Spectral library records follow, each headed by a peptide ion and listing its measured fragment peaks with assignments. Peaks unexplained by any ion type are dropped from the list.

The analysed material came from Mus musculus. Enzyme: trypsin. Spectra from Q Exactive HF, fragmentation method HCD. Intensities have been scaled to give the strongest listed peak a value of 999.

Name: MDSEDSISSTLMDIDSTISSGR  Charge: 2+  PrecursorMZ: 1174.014
175.118 | 354 y1; 217.081 | 189 SE internal; 232.138 | 64 y2; 245.076 | 58 ED internal; 247.073 | 212 b2; 314.097 | 92 DSE-H2O internal; 319.171 | 85 y3; 332.108 | 204 DSE internal; 334.105 | 74 b3; 406.204 | 390 y4;
419.141 | 60 SEDS internal; 447.131 | 112 DSED internal; 519.289 | 103 y5; 560.168 | 58 b5-H2O; 578.173 | 99 b5; 647.192 | 93 b6-H2O; 665.205 | 88 b6; 707.367 | 592 y7; 822.393 | 307 y8; 935.475 | 367 y9;
1050.498 | 429 y10; 1181.545 | 513 y11; 1294.620 | 347 y12; 1395.670 | 216 y13; 1482.717 | 447 y14; 1569.736 | 999 y15; 1682.811 | 87 y16
Conf.: very strong